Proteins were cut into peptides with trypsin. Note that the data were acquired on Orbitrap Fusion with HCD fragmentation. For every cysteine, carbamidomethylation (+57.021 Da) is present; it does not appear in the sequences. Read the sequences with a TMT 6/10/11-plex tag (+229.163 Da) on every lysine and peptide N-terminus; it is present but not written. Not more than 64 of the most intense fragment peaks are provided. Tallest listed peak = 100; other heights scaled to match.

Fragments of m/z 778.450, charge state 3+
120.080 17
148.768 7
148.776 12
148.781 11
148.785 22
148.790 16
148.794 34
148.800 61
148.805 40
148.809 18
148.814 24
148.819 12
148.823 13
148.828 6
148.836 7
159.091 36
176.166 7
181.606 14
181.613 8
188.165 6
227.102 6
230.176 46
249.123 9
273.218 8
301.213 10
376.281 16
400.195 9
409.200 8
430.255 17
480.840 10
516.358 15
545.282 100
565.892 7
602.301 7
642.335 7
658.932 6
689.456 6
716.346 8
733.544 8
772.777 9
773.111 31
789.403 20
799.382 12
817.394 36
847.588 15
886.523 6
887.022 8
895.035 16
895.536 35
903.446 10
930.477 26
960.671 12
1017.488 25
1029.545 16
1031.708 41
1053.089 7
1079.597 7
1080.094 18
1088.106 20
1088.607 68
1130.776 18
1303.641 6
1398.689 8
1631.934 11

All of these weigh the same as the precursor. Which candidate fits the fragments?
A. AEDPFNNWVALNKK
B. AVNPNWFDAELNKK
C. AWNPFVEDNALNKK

Candidate A, AEDPFNNWVALNKK.

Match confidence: 99%
Fragment ions: b3+ (545.282) | y5+ (1031.708) | W immonium (159.091) | b7+ (1017.488) | b5+ (789.403) | y6+ (1130.776) | F immonium (120.080) | b2+ (430.255) | y1+ (376.281) | y11++ (895.035) | y5++ (516.358) | y3+ (847.588) | y4+ (960.671) | b1+ (301.213) | b6+ (903.446) | y4++ (480.840) | precursor-NH3+++ (772.777) | a1+ (273.218) | y11-NH3++ isotope (887.022) | y2+ (733.544) | b4+ (642.335) | y6++ (565.892) | y7++ (658.932) | y11-NH3++ (886.523)